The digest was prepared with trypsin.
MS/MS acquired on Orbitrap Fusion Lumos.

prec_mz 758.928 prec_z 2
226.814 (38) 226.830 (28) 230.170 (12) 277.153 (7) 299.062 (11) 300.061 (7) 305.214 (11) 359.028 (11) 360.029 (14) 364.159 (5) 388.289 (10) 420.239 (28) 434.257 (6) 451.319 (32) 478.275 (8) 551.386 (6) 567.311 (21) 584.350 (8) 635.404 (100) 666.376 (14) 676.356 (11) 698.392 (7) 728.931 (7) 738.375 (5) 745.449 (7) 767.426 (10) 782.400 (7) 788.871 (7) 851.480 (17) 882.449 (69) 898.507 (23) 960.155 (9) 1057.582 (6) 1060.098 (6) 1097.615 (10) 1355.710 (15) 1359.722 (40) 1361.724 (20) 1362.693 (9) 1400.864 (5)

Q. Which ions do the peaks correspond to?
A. 305.214: cleaved tag, 420.239: b1, 451.319: y1, 567.311: b2, 635.404: y3, 666.376: b3, 767.426: b4, 851.480: y5, 882.449: b5, 1097.615: y7

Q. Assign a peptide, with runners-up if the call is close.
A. (+304.21)-DFVTDPSK(+304.21)
Conf.: high